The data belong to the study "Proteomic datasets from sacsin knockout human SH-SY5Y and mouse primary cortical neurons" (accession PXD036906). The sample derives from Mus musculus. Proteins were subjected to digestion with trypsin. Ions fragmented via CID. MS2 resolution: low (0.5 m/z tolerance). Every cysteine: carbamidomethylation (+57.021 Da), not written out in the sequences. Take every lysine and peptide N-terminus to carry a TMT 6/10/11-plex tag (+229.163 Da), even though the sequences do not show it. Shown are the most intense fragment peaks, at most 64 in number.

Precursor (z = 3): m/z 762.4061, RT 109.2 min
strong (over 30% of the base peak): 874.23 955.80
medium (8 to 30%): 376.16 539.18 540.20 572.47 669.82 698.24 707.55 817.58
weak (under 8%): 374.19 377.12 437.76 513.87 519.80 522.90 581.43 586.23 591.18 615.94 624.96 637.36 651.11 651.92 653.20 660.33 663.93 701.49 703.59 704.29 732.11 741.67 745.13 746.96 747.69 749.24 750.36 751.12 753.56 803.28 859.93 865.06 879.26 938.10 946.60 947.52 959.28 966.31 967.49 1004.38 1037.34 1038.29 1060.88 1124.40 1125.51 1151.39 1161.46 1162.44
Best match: SWQTAASTVSASNLIYPIF 99%
Modified residues: only the fixed ones
Chemical formula: C103[13C]4H162N23[15N]O31
Calculated monoisotopic mass: 2284.1942 Da
Precursor error: +1.0 ppm
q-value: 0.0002
Protein match: Delta-aminolevulinic acid dehydratase (Alad, P10518)
Location: 18-36
Species: Mus musculus
Residues the ladder does not order: S1-V9, S12-L14, P17-F19
Identified fragments:
m/z 376.16: y3
m/z 377.12: y3 13C
m/z 539.18: y4
m/z 540.20: y4 13C
m/z 572.47: b9-H2O^2
m/z 581.43: b9^2
m/z 624.96: b10^2
m/z 817.58: b14^2
m/z 874.23: b6 or b15^2
m/z 955.80: b16^2
m/z 966.31: y8
m/z 967.49: y8 13C
m/z 1124.40: y10
m/z 1161.46: b9
m/z 1162.44: b9 13C